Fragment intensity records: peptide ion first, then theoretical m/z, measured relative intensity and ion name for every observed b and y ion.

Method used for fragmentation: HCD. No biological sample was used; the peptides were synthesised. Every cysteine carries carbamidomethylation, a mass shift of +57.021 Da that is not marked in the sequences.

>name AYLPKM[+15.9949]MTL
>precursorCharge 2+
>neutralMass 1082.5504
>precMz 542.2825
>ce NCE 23
mass;INTENSITY;label
132.10;74;y1
233.15;55;y2
235.11;629;b2
348.19;251;b3
360.69;6;b6^2
368.69;95;y6^2
425.23;300;y7^2
426.21;7;b7^2
445.24;8;b4
476.74;99;b8^2
506.76;14;y8^2
511.23;10;y4
639.32;24;y5
720.37;21;b6
736.37;999;y6
849.46;227;y7
851.42;57;b7
952.46;64;b8
//

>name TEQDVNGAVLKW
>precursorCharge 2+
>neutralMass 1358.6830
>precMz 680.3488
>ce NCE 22
mass;INTENSITY;label
205.10;396;y1
231.10;699;b2
333.19;876;y2
359.16;232;b3
446.28;448;y3
474.18;240;b4
545.34;261;y4
565.30;999;y10^2
573.25;314;b5
578.30;170;b11^2
616.38;59;y5
629.82;76;y11^2
673.40;255;y6
687.29;111;b6
744.32;30;b7
787.45;530;y7
815.35;142;b8
886.51;167;y8
914.42;305;b9
1001.54;407;y9
1027.51;434;b10
1129.60;545;y10
1155.60;147;b11
1258.64;9;y11
//

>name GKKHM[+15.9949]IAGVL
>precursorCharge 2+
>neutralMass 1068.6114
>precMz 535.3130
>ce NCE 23
mass;INTENSITY;label
132.10;36;y1
186.12;39;b2
231.17;28;y2
288.19;17;y3
314.22;69;b3
359.23;21;y4
391.72;49;b7^2
420.23;47;b8^2
451.28;16;b4
469.77;999;b9^2
472.31;13;y5
598.31;20;b5
619.35;19;y6
711.40;56;b6
756.41;98;y7
782.43;59;b7
839.46;26;b8
884.50;43;y8
938.52;52;b9
//

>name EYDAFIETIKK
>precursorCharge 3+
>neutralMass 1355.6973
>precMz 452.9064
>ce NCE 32
mass;INTENSITY;label
147.11;260;y1
194.65;4;y3^2
245.17;41;y4^2
275.21;418;y2
293.11;20;b2
309.69;29;y5^2
366.24;200;y6^2
388.29;172;y3
408.14;47;b3
439.77;412;y7^2
475.29;170;y8^2
479.18;37;b4
489.34;444;y4
532.80;171;y9^2
614.33;18;y10^2
618.38;999;y5
626.25;16;b5
731.47;636;y6
878.53;194;y7
949.57;26;y8
1064.60;9;y9
//

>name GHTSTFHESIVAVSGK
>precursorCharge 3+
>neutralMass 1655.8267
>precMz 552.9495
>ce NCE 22
mass;INTENSITY;label
147.11;28;y1
195.09;420;b2
204.13;29;y2
291.17;43;y3
296.14;99;b3
384.67;271;b7^2
449.20;273;b8^2
461.27;110;y5
492.71;157;b9^2
513.78;98;y10^2
549.25;124;b10^2
560.34;230;y6
598.79;89;b11^2
631.28;41;b6
634.31;132;b12^2
673.42;46;y7
681.36;183;y13^2
731.88;999;y14^2
760.46;233;y8
889.50;220;y9
//

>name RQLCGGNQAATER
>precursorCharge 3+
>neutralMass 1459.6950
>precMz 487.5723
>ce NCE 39
mass;INTENSITY;label
175.12;625;y1
285.17;565;b2
304.16;128;y2
398.25;775;b3
405.21;427;y3
457.72;25;b8^2
476.25;999;y4
547.28;604;y5
558.28;150;b4
615.30;122;b5
672.32;164;b6
675.34;110;y6
786.37;132;b7
789.38;19;y7
914.43;20;b8
//

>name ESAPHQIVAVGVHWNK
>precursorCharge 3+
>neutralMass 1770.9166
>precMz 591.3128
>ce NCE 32
mass;INTENSITY;label
131.08;24;y2^2
147.11;184;y1
217.08;82;b2
261.16;127;y2
288.12;23;b3
292.65;194;y4^2
325.65;25;b6^2
342.18;28;y5^2
370.70;219;y6^2
382.19;58;b7^2
420.23;199;y7^2
431.72;54;b8^2
447.24;372;y3
455.75;115;y8^2
467.24;38;b9^2
505.28;66;y9^2
522.23;51;b5
584.29;489;y4
625.85;55;y11^2
650.29;196;b6
663.35;32;b13^2
683.36;118;y5
694.38;215;y12^2
740.38;999;y6
742.91;334;y13^2
763.37;247;b7
778.43;77;y14^2
813.41;86;b15^2
821.94;80;y15^2
839.45;410;y7
862.44;190;b8
910.49;650;y8
933.48;299;b9
1009.56;186;y9
1032.55;37;b10
1089.57;72;b11
1122.64;77;y10
1188.64;30;b12
1250.70;52;y11
//

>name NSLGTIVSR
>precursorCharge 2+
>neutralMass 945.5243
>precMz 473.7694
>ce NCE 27
mass;INTENSITY;label
175.12;18;y1
202.08;253;b2
237.66;3;y4^2
262.15;42;y2
288.18;5;y5^2
315.17;164;b3
316.69;2;y6^2
361.22;106;y3
372.19;20;b4
373.23;9;y7^2
416.75;6;y8^2
473.24;8;b5
474.30;140;y4
575.35;135;y5
632.37;999;y6
685.39;1;b7
745.46;396;y7
832.49;44;y8
//

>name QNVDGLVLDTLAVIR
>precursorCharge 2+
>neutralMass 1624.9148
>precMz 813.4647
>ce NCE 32
mass;INTENSITY;label
175.12;106;y1
243.11;323;b2
288.20;83;y2
342.18;123;b3
387.27;49;y3
457.20;36;b4
458.31;92;y4
514.23;30;b5
571.39;62;y5
627.31;57;b6
672.44;374;y6
726.38;13;b7
787.47;416;y7
900.55;999;y8
999.62;934;y9
1112.70;149;y10
1169.73;475;y11
1284.75;616;y12
1383.82;240;y13
1497.86;21;y14
//

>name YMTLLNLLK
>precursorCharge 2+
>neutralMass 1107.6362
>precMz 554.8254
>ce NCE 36
mass;INTENSITY;label
147.11;205;y1
260.20;222;y2
295.11;282;b2
373.28;202;y3
396.16;112;b3
487.32;372;y4
600.41;483;y5
713.49;296;y6
814.54;999;y7
945.58;236;y8
//

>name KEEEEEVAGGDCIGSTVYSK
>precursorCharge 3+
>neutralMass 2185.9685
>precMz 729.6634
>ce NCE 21
mass;INTENSITY;label
147.11;53;y1
234.14;147;y2
397.21;174;y3
427.73;43;y8^2
437.20;45;b7^2
472.71;54;b8^2
496.28;48;y4
501.22;22;b9^2
507.75;86;y9^2
529.74;19;b10^2
565.26;49;y10^2
587.25;84;b11^2
593.77;60;y11^2
597.32;49;y5
622.28;155;y12^2
645.27;25;b5
657.80;183;y13^2
667.26;136;b12^2
684.36;123;y6
707.34;36;y14^2
723.81;93;b13^2
741.38;999;y7
752.32;32;b14^2
774.32;131;b6
854.46;187;y8
873.38;276;b7
944.42;201;b8
977.42;50;b18^2
1001.44;76;b9
1014.49;102;y9
1058.46;26;b10
1129.52;26;y10
1173.49;78;b11
1186.54;28;y11
1243.56;129;y12
1314.60;37;y13
1333.52;89;b12
//